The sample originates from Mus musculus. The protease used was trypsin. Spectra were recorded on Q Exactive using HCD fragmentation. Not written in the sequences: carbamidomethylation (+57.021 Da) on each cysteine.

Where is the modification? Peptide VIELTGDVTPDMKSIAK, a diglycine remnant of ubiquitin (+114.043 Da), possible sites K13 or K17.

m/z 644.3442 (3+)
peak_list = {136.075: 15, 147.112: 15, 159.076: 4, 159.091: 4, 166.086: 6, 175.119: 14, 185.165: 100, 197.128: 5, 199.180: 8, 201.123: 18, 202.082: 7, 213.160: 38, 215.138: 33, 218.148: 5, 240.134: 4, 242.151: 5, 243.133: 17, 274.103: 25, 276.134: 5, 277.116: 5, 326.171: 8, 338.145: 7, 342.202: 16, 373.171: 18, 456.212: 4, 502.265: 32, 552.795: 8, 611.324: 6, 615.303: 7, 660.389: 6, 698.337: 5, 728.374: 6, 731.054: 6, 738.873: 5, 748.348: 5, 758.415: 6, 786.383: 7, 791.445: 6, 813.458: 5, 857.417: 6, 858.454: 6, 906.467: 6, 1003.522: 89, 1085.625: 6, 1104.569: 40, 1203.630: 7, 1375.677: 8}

y1 at 147.112 and y2 at 218.148 will fit K13 but will not fit K17. The modification is on K13: VIELTGDVTPDMK[GG]SIAK.

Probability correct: 99%
Annotated peaks:
185.165,a2
1003.522,y8
1104.569,y9
213.160,b2
215.138,int LT
502.265,y8++
274.103,int TGD
201.123,y2-NH3
373.171,int TGDV
243.133,int IE
342.202,b3
147.112,y1
1375.677,y12
552.795,y9++
786.383,int PDMK[GG]SI
1203.630,y10
611.324,y16+++
906.467,y7
728.374,b7
791.445,y6
738.873,y13++
197.128,int LT-H2O
218.148,y2
159.076,int TG